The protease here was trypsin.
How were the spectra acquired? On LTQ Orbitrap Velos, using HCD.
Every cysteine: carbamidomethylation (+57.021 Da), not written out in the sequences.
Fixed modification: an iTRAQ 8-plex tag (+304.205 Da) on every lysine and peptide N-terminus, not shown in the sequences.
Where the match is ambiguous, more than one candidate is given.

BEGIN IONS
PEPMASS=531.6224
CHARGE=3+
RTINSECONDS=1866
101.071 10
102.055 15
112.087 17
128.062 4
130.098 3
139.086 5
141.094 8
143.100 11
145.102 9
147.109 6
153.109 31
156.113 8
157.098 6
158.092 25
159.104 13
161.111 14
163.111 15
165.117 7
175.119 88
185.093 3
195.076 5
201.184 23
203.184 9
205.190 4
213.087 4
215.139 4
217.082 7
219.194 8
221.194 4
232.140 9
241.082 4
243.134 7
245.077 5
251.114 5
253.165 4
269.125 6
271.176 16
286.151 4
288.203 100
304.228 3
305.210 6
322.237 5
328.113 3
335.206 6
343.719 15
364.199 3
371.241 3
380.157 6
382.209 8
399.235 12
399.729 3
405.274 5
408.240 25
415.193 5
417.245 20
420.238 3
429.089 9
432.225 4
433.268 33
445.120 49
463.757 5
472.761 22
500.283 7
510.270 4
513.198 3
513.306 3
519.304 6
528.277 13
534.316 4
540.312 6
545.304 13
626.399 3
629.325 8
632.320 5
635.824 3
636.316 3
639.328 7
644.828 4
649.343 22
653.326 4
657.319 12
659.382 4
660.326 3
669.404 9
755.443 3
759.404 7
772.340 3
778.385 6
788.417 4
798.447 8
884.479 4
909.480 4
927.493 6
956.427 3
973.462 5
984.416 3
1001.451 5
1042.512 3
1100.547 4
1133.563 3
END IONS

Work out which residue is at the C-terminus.
Arginine [R].

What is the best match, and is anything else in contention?
QTDEERLELR [secure, 99%]

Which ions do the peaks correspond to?
y(1) 175.119
y(2) 288.203
y(3) 417.245
y(5)++ 343.719
y(6)++ 408.240
y(7)++ 472.761
b(1) 433.268
b(2) 534.316
b(3) 649.343
b(4) 778.385
b(8)++ 653.326
y(1)-NH3 158.092
y(2)-NH3 271.176
y(3)-H2O 399.235
y(4)-NH3 513.306
y(5)-NH3 669.404
y(5)-NH3++ 335.206
y(6)-NH3 798.447
y(6)-NH3++ 399.729
y(7)-NH3 927.493
y(7)-H2O++ 463.757
y(8)-NH3 1042.512
b(3)-NH3 632.320
a(1) 405.274
internal LE-CO 215.139
internal TD 217.082
internal LE 243.134
internal DE 245.077
internal ER 286.151
internal EER 415.193
internal EERL 528.277
imm. Q 101.071
imm. E 102.055
imm. R-NH3 112.087
cleaved tag 305.210

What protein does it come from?
Phosphatase and actin regulator 1 (Phactr1, P62024, Rattus norvegicus), residues 446 to 455.

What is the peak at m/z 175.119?
The peak at m/z 175.119 comes from y(1), that is, the last residue (R), charge 1+.

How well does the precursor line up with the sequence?
Using the theoretical m/z of 531.6230, one obtains an error of -1.2 ppm.

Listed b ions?
b1, b2, b3, b4 and b8.